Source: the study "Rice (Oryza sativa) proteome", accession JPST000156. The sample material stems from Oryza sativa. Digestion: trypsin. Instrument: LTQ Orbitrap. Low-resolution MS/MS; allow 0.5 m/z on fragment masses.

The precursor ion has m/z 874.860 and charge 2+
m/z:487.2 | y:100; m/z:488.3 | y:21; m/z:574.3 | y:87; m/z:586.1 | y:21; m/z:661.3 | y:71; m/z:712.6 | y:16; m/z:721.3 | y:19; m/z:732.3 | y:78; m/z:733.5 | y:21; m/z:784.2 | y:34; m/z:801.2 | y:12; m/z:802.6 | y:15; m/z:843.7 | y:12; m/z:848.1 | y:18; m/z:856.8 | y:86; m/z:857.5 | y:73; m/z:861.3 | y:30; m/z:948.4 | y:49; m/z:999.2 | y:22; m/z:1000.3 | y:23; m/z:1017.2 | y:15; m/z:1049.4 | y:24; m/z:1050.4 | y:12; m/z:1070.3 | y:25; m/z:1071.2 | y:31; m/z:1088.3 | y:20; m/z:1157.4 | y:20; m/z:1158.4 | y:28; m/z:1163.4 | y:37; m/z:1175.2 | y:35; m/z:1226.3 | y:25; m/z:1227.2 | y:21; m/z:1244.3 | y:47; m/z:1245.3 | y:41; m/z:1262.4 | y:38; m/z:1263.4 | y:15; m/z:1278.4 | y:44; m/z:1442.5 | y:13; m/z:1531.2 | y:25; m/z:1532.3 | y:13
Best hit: SGYYDNTSEASSPGDAK [99%]
PTMs: none
Chemical formula: C72H105N19O32
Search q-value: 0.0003
Precursor neutral mass: 1747.705 Da
Residues the ladder does not order: S1-Y3, P13-K17
Fragment annotation: [(487.2, "y5"), (574.3, "y6"), (732.3, "y8"), (661.3, "y7"), (948.4, "y10"), (1244.3, "b12-H2O"), (1278.4, "y13"), (1245.3, "b12-H2O+i"), (1262.4, "b12"), (1163.4, "y12"), (1175.2, "b11"), (784.2, "b7-NH3"), (861.3, "y9"), (1158.4, "b11-NH3"), (1070.3, "b10-H2O"), (1049.4, "y11"), (1000.3, "b9-NH3"), (999.2, "b9-H2O"), (733.5, "y8+i"), (586.1, "b5"), (488.3, "y5+i"), (1157.4, "b11-H2O"), (1088.3, "b10"), (721.3, "y14^2"), (1263.4, "b12+i"), (1017.2, "b9"), (1050.4, "y11+i"), (801.2, "b7")]